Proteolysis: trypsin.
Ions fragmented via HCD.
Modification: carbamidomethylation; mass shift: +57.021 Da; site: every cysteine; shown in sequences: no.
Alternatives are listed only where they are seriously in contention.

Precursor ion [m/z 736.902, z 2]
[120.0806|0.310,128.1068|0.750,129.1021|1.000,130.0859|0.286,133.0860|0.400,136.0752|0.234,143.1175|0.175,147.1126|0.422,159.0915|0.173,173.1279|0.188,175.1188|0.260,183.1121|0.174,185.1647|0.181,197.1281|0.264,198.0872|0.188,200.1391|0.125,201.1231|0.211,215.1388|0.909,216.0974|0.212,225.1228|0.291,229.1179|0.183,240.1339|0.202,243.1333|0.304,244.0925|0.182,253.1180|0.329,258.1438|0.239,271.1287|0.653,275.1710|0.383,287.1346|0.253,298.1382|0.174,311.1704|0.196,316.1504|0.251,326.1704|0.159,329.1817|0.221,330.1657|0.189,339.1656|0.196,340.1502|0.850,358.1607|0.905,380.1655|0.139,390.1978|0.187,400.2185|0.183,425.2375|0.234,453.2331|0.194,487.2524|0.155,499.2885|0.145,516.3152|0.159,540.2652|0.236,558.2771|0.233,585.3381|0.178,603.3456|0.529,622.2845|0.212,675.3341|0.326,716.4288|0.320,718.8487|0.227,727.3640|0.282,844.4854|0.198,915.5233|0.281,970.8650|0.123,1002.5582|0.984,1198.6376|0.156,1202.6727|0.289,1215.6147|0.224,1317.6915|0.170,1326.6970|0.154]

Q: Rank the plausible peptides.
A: [+42.0106]-IDSLSAQLSQLQK
Conf.: confident

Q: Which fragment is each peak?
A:
m/z 129.10: y1-H2O
m/z 1002.56: y9
m/z 358.16: b3
m/z 340.15: b3-H2O
m/z 128.11: a1
m/z 271.13: b2
m/z 603.35: y5
m/z 147.11: y1
m/z 275.17: y2
m/z 253.12: b2-H2O
m/z 716.43: y6
m/z 243.13: a2
m/z 1202.67: y11
m/z 130.09: y1-NH3
m/z 915.52: y8
m/z 287.13: SAQ internal
m/z 316.15: DSL internal
m/z 258.14: y2-NH3
m/z 540.27: b5-H2O
m/z 558.28: b5
m/z 329.18: QLS internal
m/z 216.10: SQ internal
m/z 201.12: SL internal
m/z 844.49: y7
m/z 311.17: QLS-H2O internal
m/z 453.23: b4-H2O
m/z 330.17: a3
m/z 173.13: SL-CO internal
m/z 198.09: SQ-H2O internal
m/z 400.22: LSAQ internal
m/z 585.34: y5-H2O
m/z 183.11: SL-H2O internal
m/z 298.14: DSL-H2O internal
m/z 1317.69: y12
m/z 516.32: y4
m/z 1198.64: b11
m/z 1326.70: b12
m/z 499.29: y4-NH3

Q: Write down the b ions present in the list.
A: b2, b3, b5, b11 and b12.